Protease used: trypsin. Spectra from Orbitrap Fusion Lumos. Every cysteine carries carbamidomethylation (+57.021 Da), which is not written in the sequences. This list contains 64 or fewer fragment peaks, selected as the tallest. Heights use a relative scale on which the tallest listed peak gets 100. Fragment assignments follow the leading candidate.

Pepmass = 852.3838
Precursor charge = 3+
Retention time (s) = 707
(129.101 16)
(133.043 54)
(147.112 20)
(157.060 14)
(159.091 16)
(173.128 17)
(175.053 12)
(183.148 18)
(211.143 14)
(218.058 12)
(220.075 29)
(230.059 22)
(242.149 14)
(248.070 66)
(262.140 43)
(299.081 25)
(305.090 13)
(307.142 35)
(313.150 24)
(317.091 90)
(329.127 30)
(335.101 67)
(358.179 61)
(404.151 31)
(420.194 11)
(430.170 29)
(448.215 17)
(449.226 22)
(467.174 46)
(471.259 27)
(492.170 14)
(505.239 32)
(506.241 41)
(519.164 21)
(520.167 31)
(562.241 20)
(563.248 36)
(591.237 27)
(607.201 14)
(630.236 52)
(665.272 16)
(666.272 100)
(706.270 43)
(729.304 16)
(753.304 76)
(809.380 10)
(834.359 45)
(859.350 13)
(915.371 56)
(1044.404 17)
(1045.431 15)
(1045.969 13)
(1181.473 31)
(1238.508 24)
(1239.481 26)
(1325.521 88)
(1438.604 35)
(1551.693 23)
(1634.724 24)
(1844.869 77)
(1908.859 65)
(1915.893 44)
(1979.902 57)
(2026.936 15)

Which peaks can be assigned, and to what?
129.10 (y1-H2O), 133.04 (a1), 147.11 (y1), 183.15 (internal-PI-CO), 211.14 (internal-PI), 220.08 (a2), 230.06 (b2-H2O), 242.15 (internal-LQ), 248.07 (b2), 307.14 (y2), 317.09 (b3-H2O), 335.10 (b3), 358.18 (internal-PIM(+15.99)), 430.17 (b4-H2O), 467.17 (y3), 471.26 (internal-PIM(+15.99)L), 591.24 (y9^2+), 630.24 (y4), 729.30 (y5), 915.37 (y7), 1044.40 (y8), 1045.97 (y18-NH3^2+), 1181.47 (y9), 1325.52 (y11), 1438.60 (y12), 1551.69 (y13), 1634.72 (y14-CH4SO), 1844.87 (y16-CH4SO), 1908.86 (y16), 1915.89 (y17-CH4SO), 1979.90 (y17)

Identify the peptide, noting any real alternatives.
CSSLQAPIM(+15.99)LLSGHEGEVYCCK
How sure: 0.99

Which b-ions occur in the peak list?
b2 and b3.

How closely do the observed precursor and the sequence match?
Theoretical m/z = 852.3848, thus error = -1.1 ppm.

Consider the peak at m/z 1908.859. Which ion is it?
Peak m/z 1908.859 -> y16: the last 16 residues (PIMLLSGHEGEVYCCK), charge 1+.